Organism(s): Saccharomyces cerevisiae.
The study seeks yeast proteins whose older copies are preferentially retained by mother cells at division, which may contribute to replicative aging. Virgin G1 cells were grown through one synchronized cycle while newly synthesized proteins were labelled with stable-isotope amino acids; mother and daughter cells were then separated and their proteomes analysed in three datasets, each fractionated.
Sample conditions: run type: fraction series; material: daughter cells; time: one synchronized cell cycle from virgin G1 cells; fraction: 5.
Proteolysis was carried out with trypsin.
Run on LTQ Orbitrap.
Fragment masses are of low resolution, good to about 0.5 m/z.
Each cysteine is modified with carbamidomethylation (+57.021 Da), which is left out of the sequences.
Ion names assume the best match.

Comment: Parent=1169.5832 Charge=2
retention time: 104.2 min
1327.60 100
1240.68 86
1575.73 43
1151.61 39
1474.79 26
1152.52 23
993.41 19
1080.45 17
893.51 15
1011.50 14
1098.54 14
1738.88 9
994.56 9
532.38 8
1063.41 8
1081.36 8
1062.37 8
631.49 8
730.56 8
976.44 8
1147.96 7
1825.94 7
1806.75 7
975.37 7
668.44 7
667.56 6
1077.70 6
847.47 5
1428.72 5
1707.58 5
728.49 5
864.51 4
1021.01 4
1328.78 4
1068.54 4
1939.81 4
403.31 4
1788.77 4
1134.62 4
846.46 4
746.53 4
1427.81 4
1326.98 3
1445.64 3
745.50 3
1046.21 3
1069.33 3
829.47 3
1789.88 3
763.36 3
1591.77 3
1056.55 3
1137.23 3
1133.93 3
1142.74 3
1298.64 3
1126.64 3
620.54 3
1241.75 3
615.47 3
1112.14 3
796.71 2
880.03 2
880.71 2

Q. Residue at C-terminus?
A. R = arginine.

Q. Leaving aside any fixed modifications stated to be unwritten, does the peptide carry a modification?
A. No reportable modification.

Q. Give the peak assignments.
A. 403.31: y3 +LDR, 532.38: y4 +E, 631.49: y5 +V, 730.56: y6 +V, 893.51: y7 +Y, 1056.55: y8 +Y, 1240.68: y10 +PS, 1327.60: y11 +S, 1474.79: y12 +F, 1575.73: y13 +T, 1738.88: y14 +Y, 1825.94: y15 +S, 1939.81: y16 +N, 1021.01: y17^2+ +T, 1077.70: y18^2+ +L, 763.36: b7, 864.51: b8 +T, 1011.50: b9 +F, 1098.54: b10 +S, 1445.64: b13 +PSY, 1806.75: b16 +YVV, 1126.64: y9-NH3, 745.50: b7-H2O, 746.53: b7-NH3, 846.46: b8-H2O, 847.47: b8-NH3, 993.41: b9-H2O, 1080.45: b10-H2O, 1427.81: b13-H2O, 1428.72: b13-NH3, 1591.77: b14-NH3, 1081.36: b10-H2O 13C, 1241.75: y10 13C, 1328.78: y11 13C

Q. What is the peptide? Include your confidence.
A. {"ALLTNSYTFSPSYYVVELDR": "99%"}

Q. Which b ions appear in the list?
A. b7, b8, b9, b10, b13 and b16.